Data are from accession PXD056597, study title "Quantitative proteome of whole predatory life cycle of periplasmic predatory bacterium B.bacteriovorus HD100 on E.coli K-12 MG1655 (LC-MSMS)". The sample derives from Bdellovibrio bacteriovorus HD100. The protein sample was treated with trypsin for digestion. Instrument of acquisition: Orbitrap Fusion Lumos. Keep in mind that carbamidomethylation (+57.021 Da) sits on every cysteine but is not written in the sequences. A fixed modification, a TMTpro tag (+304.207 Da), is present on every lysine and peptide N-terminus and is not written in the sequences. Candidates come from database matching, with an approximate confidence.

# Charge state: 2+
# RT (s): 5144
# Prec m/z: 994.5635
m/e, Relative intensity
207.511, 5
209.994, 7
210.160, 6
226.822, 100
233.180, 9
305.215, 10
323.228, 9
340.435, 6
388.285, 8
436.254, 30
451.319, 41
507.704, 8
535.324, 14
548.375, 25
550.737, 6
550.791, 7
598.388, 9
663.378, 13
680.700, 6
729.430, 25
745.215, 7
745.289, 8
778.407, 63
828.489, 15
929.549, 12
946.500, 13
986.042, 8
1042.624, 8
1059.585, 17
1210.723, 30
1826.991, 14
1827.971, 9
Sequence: MVQDPAITVMFK (confident, 99%)
Formula: C78[13C]14H152N16[15N]4O23S2
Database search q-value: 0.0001
Protein: Isoleucine--tRNA ligase (ileS, Q6MKX0)
Position in protein: 208-219
Taxon: Bdellovibrio bacteriovorus
Measured neutral mass: 1987.112 Da
Assigned peaks:
- 305.22: whole tag
- 436.25: b1
- 451.32: y1
- 535.32: b2
- 598.39: y2
- 663.38: b3
- 729.43: y3
- 778.41: b4
- 828.49: y4
- 929.55: y5
- 946.50: b6
- 986.04: p-17^2
- 1042.62: y6
- 1059.59: b7
- 1210.72: y8